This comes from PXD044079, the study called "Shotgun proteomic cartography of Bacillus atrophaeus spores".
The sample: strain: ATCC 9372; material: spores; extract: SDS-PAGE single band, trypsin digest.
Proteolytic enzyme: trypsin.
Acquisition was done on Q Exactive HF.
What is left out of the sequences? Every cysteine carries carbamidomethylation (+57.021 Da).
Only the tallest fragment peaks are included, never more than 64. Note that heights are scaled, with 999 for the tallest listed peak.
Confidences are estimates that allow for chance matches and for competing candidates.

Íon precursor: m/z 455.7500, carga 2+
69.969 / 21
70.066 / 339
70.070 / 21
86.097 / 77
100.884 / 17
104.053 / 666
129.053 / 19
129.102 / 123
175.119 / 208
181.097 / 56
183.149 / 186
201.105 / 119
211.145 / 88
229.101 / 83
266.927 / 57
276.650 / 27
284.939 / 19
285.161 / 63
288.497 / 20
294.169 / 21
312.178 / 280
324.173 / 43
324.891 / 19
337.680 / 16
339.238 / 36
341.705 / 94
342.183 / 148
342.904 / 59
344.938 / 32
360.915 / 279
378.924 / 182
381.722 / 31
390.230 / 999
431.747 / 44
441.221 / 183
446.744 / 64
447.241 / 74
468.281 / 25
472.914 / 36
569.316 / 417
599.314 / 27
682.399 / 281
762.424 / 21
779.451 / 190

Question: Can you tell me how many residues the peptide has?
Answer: It contains 7 residues.

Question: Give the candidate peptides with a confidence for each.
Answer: MPLKEHR (very high)

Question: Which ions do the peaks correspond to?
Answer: immonium P (70.066), immonium L/I (86.097), immonium M (104.053), y1 (175.119), int. PL-CO (183.149), a2 (201.105), int. PL (211.145), b2 (229.101), y4-NH3++ (276.650), y4++ (285.161), y2-H2O (294.169), y2 (312.178), b3-H2O (324.173), int. PLK (339.238), y5++ (341.705), b3 (342.183), y6++ (390.230), y3 (441.221), p-H2O++ (446.744), p-NH3++ (447.241), int. PLKE (468.281), y4 (569.316), y5 (682.399), y6-NH3 (762.424), y6 (779.451)

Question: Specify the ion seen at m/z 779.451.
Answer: The ion at m/z 779.451 is y6, corresponding to the last 6 residues (PLKEHR), charge 1+.

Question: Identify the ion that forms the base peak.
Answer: That's y6++ at m/z 390.230, in other words the last 6 residues (PLKEHR), charge 2+.